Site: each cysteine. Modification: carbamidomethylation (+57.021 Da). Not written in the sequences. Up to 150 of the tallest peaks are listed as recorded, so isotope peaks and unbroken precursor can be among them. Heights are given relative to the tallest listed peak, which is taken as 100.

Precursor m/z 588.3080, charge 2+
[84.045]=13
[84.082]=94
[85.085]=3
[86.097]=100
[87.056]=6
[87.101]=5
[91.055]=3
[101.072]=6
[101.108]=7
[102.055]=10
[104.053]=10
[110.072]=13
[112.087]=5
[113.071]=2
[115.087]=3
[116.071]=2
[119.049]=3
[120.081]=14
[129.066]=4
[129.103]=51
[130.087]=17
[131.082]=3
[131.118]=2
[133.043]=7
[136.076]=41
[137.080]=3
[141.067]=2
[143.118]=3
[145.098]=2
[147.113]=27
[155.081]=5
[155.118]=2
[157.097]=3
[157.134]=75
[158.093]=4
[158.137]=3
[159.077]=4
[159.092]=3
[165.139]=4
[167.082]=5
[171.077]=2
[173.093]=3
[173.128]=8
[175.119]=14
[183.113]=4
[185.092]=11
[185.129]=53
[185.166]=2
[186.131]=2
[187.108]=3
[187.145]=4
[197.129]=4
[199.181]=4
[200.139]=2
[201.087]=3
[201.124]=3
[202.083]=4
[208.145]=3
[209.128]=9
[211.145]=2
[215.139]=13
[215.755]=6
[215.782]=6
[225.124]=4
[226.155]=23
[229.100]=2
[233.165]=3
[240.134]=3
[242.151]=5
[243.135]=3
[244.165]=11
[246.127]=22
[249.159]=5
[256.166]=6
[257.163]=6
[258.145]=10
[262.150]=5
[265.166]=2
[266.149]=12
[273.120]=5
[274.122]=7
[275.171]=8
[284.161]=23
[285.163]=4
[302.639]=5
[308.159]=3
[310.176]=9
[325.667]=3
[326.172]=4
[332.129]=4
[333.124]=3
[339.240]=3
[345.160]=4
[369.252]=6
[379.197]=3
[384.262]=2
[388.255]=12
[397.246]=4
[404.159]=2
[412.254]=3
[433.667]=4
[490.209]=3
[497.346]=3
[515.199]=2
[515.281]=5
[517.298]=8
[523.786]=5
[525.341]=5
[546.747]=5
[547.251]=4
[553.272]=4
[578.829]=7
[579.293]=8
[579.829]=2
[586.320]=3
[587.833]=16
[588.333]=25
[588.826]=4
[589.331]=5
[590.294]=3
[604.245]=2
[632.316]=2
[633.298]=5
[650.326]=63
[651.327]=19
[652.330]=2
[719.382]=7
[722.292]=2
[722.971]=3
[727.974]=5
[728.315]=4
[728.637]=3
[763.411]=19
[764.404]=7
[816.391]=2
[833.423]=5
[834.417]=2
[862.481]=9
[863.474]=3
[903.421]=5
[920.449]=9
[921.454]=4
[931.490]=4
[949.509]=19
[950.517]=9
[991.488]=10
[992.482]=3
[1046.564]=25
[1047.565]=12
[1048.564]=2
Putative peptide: ALASNMAELQK
Posterior probability: 0.99
PTMs: none | Chemical formula: C49H86N14O17S | Explained intensity: 43% | Backbone bonds with an ion: 8 of 10 | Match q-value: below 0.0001 | Protein's organism: Echinococcus multilocularis
Interpreted peaks: 147.113 y_1 | 275.171 y_2 | 388.255 y_3 | 517.298 y_4 | 719.382 y_6 | 833.423 y_7 | 920.449 y_8 | 991.488 y_9 | 185.129 b_2 | 256.166 b_3 | 129.103 y_1-H2O | 130.087 y_1-NH3 | 257.163 y_2-H2O | 258.145 y_2-NH3 | 816.391 y_7-NH3 | 903.421 y_8-NH3 | 157.134 a_2 | 273.120 int ASN | 332.129 int MAE | 333.124 int SNM | 404.159 int ASNM | 84.045 Imm-E-H2O | 84.082 Imm-K-NH3 | 86.097 Imm-L/I | 87.056 Imm-N | 101.072 Imm-Q | 101.108 Imm-K | 102.055 Imm-E | 104.053 Imm-M | 85.085 Imm-K-NH3 iso1 | 87.101 Imm-L/I iso1 | 158.137 a_2 iso1 | 186.131 b_2 iso1 | 921.454 y_8 iso1
Another precursor seems to contribute: KPSVLPGFSSR [z=2] - 175.119 y_1 | 226.155 b_2 | 262.150 y_2 | 412.254 b_4 | 525.341 b_5 | 553.272 y_5 | 650.326 y_6 | 763.411 y_7 | 862.481 y_8 | 949.509 y_9 | 1046.564 y_10

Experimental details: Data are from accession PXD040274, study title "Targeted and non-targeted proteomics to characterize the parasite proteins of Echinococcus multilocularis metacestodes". Sample origin: Echinococcus multilocularis. Conditions of this sample: material: metacestode vesicle tissue; method: nanoLC C18, Q Exactive, data-dependent label-free. Proteins were proteolysed with trypsin. Fragmented by HCD.